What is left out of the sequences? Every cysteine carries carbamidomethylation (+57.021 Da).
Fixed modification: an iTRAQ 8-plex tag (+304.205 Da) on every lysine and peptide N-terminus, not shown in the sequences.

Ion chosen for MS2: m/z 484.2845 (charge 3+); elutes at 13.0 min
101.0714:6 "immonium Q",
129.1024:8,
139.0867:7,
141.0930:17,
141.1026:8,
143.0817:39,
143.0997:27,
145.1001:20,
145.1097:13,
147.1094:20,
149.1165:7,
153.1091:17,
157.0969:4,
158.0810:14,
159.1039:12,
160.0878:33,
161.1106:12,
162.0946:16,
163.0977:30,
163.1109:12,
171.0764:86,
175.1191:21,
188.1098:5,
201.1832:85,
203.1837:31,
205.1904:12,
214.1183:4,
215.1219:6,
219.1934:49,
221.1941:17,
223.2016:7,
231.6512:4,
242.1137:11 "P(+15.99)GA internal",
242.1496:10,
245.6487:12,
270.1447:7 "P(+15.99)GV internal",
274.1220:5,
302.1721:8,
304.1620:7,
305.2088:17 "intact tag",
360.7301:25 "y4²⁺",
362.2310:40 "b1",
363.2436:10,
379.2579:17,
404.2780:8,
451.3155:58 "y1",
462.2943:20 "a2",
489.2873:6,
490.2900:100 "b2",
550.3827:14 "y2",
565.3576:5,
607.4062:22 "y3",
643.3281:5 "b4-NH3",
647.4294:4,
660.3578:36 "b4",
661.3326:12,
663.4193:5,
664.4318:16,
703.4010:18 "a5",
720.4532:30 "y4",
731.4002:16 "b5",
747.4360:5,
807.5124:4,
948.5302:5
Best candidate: GQP(+15.99)GAP(+15.99)GVK
Reliability: 75%
Alternatives: -
Neutral mass: 1449.832 Da

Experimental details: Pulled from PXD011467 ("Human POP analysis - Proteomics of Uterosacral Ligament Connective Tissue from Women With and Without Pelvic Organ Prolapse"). The specimen is from Homo sapiens. Conditions of this sample: material: uterosacral ligament connective tissue. The sample was digested using trypsin. Source instrument: Q Exactive.